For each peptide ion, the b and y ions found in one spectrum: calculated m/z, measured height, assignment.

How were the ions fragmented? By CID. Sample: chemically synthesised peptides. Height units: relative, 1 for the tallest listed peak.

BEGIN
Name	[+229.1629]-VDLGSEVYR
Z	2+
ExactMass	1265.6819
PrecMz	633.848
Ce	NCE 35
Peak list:
823.431 1.00 y7
444.266 0.97 b2
830.446 0.55 b6
929.514 0.41 b7
437.251 0.36 y3
938.458 0.32 y8
1092.578 0.24 b8
710.347 0.16 y6
329.239 0.14 b1
557.350 0.10 b3
614.371 0.08 b4
701.403 0.07 b5
338.182 0.03 y2
566.293 0.03 y4
653.325 0.03 y5
END

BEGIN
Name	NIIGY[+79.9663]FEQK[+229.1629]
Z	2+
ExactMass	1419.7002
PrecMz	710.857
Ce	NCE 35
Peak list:
597.294 1.00 y7++
1080.496 0.72 y6
376.276 0.51 y1
780.445 0.25 y4
633.377 0.23 y3
1045.439 0.22 b8
504.334 0.17 y2
341.218 0.15 b3
1193.581 0.14 y7
641.269 0.13 b5
653.836 0.13 y8++
1023.475 0.10 y5
228.134 0.07 b2
788.338 0.07 b6
917.380 0.07 b7
540.752 0.05 y6++
398.240 0.03 b4
END

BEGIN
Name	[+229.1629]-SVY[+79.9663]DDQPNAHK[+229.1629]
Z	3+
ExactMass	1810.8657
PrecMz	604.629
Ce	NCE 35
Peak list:
889.354 1.00 b5
398.237 0.64 y5++
1017.413 0.37 b6
376.276 0.33 y1
513.335 0.33 y2
519.780 0.33 y7++
584.372 0.23 y3
774.327 0.23 b4
462.267 0.22 y6++
577.294 0.16 y8++
257.171 0.13 y2++
795.467 0.11 y5
698.415 0.08 y4
292.690 0.06 y3++
416.271 0.06 b2
718.806 0.06 b10++
349.711 0.05 y4++
659.300 0.04 b3
317.202 0.02 b1
748.343 0.02 y10++
1228.508 0.02 b8
1299.546 0.02 b9
END

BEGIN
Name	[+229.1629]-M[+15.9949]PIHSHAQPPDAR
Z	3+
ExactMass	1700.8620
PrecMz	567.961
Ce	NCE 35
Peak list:
728.864 1.00 b11++
246.156 0.60 y2
510.268 0.20 b7++
555.289 0.20 y5
574.298 0.16 b8++
474.750 0.12 b6++
558.271 0.12 y10++
489.741 0.10 y9++
754.384 0.09 y7
683.347 0.08 y6
446.225 0.07 y8++
724.401 0.07 b4
811.433 0.04 b5
229.622 0.03 y4++
1147.588 0.03 b8
377.206 0.02 b1
406.220 0.02 b5++
587.342 0.02 b3
663.339 0.02 y12++
1019.529 0.02 b7
175.119 0.01 y1
362.704 0.01 b4++
458.236 0.01 y4
764.382 0.01 b12++
891.443 0.01 y8
978.475 0.01 y9
END

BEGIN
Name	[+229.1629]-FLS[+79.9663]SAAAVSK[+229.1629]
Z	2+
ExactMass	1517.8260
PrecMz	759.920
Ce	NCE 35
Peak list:
862.520 1.00 y7
463.308 0.64 y2
633.413 0.62 y4
376.276 0.48 y1
704.450 0.45 y5
562.376 0.38 y3
886.427 0.35 b6
377.239 0.33 b1
657.321 0.33 b3
1056.533 0.30 b8
490.323 0.29 b2
775.488 0.26 y6
957.464 0.24 b7
1029.518 0.20 y8
815.390 0.17 b5
1142.602 0.15 y9
1143.565 0.13 b9
744.353 0.10 b4
431.763 0.07 y7++
571.805 0.05 y9++
515.263 0.03 y8++
END

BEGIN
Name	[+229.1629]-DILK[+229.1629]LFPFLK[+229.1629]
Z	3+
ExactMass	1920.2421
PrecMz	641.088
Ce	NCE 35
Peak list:
594.891 1.00 b6++
733.481 0.72 y4
521.357 0.51 b5++
464.815 0.19 b4++
732.491 0.09 y8++
880.549 0.09 y5
376.276 0.08 y1
489.360 0.08 y2
773.494 0.06 b9++
345.197 0.05 b1
716.952 0.05 b8++
789.033 0.05 y9++
675.949 0.04 y7++
458.281 0.03 b2
571.365 0.03 b3
993.633 0.03 y6
1188.776 0.03 b6
367.244 0.02 y4++
1041.707 0.02 b5
636.428 0.01 y3
END

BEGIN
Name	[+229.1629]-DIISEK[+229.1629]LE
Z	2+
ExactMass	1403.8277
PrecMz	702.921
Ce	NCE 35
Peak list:
629.395 1.00 b7++
572.853 0.68 b6++
834.477 0.54 y5
345.197 0.48 b1
947.561 0.41 y6
458.281 0.39 b2
571.365 0.36 b3
618.402 0.30 y3
1060.645 0.30 y7
787.440 0.21 b5
658.397 0.14 b4
747.445 0.11 y4
474.284 0.01 y6++
END

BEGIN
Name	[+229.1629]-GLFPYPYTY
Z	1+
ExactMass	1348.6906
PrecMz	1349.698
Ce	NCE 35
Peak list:
807.460 1.00 b5
547.344 0.82 b3
1168.624 0.54 b8
1067.576 0.52 b7
803.361 0.27 y6
950.429 0.22 y7
543.245 0.17 y4
400.276 0.13 b2
644.397 0.11 b4
706.308 0.03 y5
904.513 0.03 b6
1063.514 0.02 y8
END

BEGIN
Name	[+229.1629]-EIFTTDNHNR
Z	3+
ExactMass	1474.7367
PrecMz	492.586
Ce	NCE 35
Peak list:
270.635 1.00 y4++
175.119 0.89 y1
472.297 0.66 b2
619.365 0.48 b3
655.291 0.36 y5
540.264 0.28 y4
720.413 0.27 b4
756.338 0.27 y6
429.197 0.22 y7++
378.673 0.20 y6++
426.221 0.20 y3
289.162 0.19 y2
651.320 0.19 b9++
936.488 0.19 b6
594.298 0.17 b8++
359.213 0.16 b1
328.149 0.11 y5++
213.614 0.09 y3++
821.461 0.06 b5
857.386 0.06 y7
1050.531 0.06 b7
559.273 0.02 y9++
END

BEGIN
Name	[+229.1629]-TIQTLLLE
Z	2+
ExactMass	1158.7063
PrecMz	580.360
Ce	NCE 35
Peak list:
899.576 1.00 b6
261.145 0.41 y2
786.492 0.32 b5
374.229 0.14 y3
1012.660 0.05 b7
END

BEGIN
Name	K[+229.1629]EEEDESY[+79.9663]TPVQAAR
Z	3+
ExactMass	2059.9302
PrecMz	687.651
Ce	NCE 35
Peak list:
641.373 1.00 y6
742.421 0.60 y7
660.266 0.44 b8++
710.790 0.35 b9++
445.252 0.27 y4
658.780 0.24 y11++
908.398 0.24 b13++
872.879 0.23 b12++
989.462 0.20 b6
808.850 0.19 b11++
985.450 0.19 y8
495.235 0.18 b6++
860.420 0.16 b5
616.350 0.15 b3
1072.482 0.15 y9
536.745 0.14 y9++
538.751 0.14 b7++
943.917 0.14 b14++
601.266 0.12 y10++
430.714 0.11 b5++
745.393 0.11 b4
317.193 0.10 y3
544.320 0.10 y5
371.714 0.08 y7++
373.200 0.07 b4++
487.308 0.07 b2
723.301 0.07 y12++
759.316 0.06 b10++
852.343 0.06 y14++
246.156 0.05 y2
321.190 0.05 y6++
1201.525 0.04 y10
787.822 0.03 y13++
1076.495 0.03 b7
1319.524 0.03 b8
1420.572 0.03 b9
244.158 0.02 b2++
308.679 0.01 b3++
END

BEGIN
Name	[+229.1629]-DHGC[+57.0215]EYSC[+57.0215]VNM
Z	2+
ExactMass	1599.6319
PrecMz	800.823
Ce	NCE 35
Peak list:
726.298 1.00 b10++
669.276 0.20 b9++
619.742 0.18 b8++
610.232 0.15 y5
991.414 0.15 b6
496.211 0.07 b6++
828.351 0.07 b5
1337.545 0.07 b9
482.256 0.05 b2
539.278 0.05 b3
1078.446 0.05 b7
773.296 0.04 y6
1238.477 0.03 b8
345.197 0.02 b1
414.679 0.02 b5++
699.308 0.02 b4
264.101 0.01 y2
363.170 0.01 y3
523.200 0.01 y4
1119.390 0.01 y9
END

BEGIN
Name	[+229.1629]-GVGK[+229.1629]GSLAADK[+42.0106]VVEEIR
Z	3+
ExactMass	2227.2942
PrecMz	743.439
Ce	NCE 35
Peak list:
657.893 1.00 b10++
971.057 0.64 b15++
792.480 0.47 b12++
914.531 0.38 y7
906.535 0.25 b14++
529.342 0.23 b7++
472.800 0.22 b6++
564.861 0.22 b8++
288.203 0.19 y2
600.379 0.18 b9++
842.014 0.17 b13++
1027.599 0.14 b16++
645.357 0.13 y5
515.282 0.11 y8++
714.888 0.11 y13++
1171.632 0.11 y10
922.028 0.10 y15++
1029.557 0.10 y8
1100.595 0.09 y9
546.288 0.07 y4
550.801 0.07 y9++
417.246 0.06 y3
893.517 0.06 y14++
443.282 0.04 b3
287.192 0.03 b1
372.716 0.03 y6++
386.260 0.03 b2
686.378 0.03 y12++
944.593 0.03 b6
1057.677 0.03 b7
1284.716 0.03 y11
273.648 0.02 y4++
400.773 0.02 b4++
800.539 0.02 b4
857.561 0.02 b5
1128.714 0.02 b8
1314.778 0.02 b10
1428.769 0.02 y13
429.284 0.01 b5++
END